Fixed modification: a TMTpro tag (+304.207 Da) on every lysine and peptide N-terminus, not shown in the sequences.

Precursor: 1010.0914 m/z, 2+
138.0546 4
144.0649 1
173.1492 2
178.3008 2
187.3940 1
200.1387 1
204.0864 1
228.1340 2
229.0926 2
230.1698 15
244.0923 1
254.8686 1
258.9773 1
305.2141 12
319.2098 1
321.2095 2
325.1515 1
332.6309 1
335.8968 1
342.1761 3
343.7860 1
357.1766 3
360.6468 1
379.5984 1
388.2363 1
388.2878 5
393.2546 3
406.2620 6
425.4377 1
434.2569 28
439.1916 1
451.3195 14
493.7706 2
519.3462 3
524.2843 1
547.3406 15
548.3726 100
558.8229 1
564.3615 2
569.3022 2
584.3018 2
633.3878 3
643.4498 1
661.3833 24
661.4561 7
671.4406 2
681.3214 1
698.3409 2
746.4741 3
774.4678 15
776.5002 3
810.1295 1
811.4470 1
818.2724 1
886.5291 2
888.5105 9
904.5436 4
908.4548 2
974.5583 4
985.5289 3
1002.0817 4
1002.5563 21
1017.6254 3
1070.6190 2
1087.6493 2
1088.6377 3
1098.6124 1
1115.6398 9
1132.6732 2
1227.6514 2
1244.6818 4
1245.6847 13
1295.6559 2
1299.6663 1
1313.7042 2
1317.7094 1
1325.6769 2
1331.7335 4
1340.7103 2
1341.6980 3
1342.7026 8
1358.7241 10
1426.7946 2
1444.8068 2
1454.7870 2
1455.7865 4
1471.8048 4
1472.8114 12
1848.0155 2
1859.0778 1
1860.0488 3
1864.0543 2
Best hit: ELNLNNIENIPK (firm)
Formula: C77[13C]14H153N19[15N]4O27; Matched intensity: 69%; Taxon: Mus musculus
Identified fragments:
- y2+, 548.3726
- b1+, 434.2569
- b3+, 661.3833
- b6+, 1002.5563
- b4+, 774.4678
- b2+, 547.3406
- y1+, 451.3195
- whole tag, 305.2141
- b9+, 1358.7241
- b5+, 888.5105
- b7+, 1115.6398
- y3+, 661.4561
- a1+, 406.2620
- y5+, 904.5436
- b10+, 1471.8048
- b8+, 1244.6818
- a6+, 974.5583
- b9-NH3+, 1341.6980
- int. NIE, 357.1766
- int. NLN, 342.1761
- b6-NH3+, 985.5289
- a2+, 519.3462
- a4+, 746.4741
- y6+, 1017.6254
- a3+, 633.3878
- int. NN, 229.0926
- int. LN, 228.1340
- b8-NH3+, 1227.6514
- b10-NH3+, 1454.7870
- y5-H2O+, 886.5291
- a7+, 1087.6493
- b9-H2O+, 1340.7103
- int. EN, 244.0923
- int. LN-CO, 200.1387
- b7-NH3+, 1098.6124
- y3-H2O+, 643.4498

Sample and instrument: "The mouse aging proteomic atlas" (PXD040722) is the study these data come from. The sample is from Mus musculus. Proteins were subjected to digestion with trypsin. The mass spectrometer used for acquisition was Orbitrap Fusion Lumos.